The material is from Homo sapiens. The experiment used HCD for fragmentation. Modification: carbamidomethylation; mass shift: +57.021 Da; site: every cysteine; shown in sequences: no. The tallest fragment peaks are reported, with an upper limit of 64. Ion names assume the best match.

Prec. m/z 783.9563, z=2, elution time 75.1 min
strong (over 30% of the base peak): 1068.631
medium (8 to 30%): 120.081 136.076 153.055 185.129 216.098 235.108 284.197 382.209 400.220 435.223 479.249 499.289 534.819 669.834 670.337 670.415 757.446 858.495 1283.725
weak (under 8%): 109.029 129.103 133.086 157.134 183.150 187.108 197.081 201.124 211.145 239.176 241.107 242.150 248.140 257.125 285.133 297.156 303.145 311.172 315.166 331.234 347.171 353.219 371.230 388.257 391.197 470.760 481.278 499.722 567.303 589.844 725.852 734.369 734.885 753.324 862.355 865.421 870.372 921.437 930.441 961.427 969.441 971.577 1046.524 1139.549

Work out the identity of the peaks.
331.234 [y3], 670.415 [y6], 757.446 [y7], 858.495 [y8], 971.577 [y9], 1068.631 [y10], 534.819 [y10++], 1283.725 [y12], 185.129 [b2], 284.197 [b3], 371.230 [b4], 499.289 [b5], 129.103 [y1-H2O], 201.124 [y2-NH3], 589.844 [y11-H2O++], 353.219 [b4-H2O], 481.278 [b5-H2O], 157.134 [a2], 183.150 [internal PI-CO], 187.108 [internal VS], 211.145 [internal PI], 216.098 [internal SQ], 297.156 [internal VSQ-H2O], 315.166 [internal VSQ]

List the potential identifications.
1) LAVSQPITSPEILAK (0.99)

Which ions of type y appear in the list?
y3, y6, y7, y8, y9, y10 and y12.

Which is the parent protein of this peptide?
Fermitin family homolog 2 (FERMT2, Q96AC1), residues 221 to 235.

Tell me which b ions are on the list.
b2, b3, b4 and b5.